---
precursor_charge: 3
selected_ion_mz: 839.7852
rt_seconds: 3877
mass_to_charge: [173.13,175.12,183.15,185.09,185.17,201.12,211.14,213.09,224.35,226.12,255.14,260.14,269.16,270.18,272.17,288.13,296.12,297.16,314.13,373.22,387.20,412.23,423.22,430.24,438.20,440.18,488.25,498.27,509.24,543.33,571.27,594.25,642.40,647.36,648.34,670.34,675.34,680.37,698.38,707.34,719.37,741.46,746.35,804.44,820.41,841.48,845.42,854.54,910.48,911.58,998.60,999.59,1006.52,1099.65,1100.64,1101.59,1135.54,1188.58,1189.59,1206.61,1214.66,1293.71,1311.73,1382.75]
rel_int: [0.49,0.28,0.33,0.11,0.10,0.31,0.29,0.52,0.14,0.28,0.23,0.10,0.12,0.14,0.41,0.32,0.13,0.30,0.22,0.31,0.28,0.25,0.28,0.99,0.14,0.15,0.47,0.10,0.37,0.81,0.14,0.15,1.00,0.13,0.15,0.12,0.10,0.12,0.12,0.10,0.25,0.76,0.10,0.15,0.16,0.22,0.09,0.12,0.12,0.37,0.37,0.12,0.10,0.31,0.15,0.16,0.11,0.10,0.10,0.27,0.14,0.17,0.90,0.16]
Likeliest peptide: TVWTPLPDPGAAPDTSGLVVLGTPR (prob. 99%)
PTMs: none
Elemental formula: C114H181N29O35
Calculated monoisotopic mass: 2516.3275 Da
Share of listed intensity explained: 83%
Measured neutral mass: 2516.334 Da
Residues whose order the peaks leave open: T1-V2, P5-L6, P7-D8, P9-A11
Peak identities:
y6: 642.40
y4: 430.24
y13: 1311.73
y5: 543.33
y7: 741.46
internal PD: 213.09
a2: 173.13
b4: 488.25
y2: 272.17
y10: 998.60
y9: 911.58
internal PDPGAA: 509.24
internal PL-CO: 183.15
internal WT: 288.13
b2: 201.12
y3: 373.22
y11: 1099.65
internal PGAA: 297.16
internal PL: 211.14
y1: 175.12
b3: 387.20
internal PLPD: 423.22
internal PGA: 226.12
b12: 1206.61
y4-H2O: 412.23
y2-NH3: 255.14
internal PDT: 314.13
y13-H2O: 1293.71
y14: 1382.75
y17²⁺: 804.44
y12: 1214.66
internal PDPGA: 438.20
internal PDTSGL: 571.27
internal GLV: 270.18
internal PDT-H2O: 296.12
y13-H2O²⁺: 647.36
b6: 698.38
y8: 854.54
b6-H2O: 680.37
b8: 910.48
internal PD-CO: 185.09
internal WT-CO: 260.14
internal WTPL: 498.27

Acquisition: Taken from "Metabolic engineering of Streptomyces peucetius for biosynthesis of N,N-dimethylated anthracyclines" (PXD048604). The analysed material came from Streptomyces peucetius subsp. caesius. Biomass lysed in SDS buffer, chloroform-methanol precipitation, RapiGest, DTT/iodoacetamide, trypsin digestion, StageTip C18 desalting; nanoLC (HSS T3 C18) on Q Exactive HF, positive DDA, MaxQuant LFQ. The peptides result from digestion with trypsin. Note that the data were acquired on Q Exactive HF with HCD fragmentation.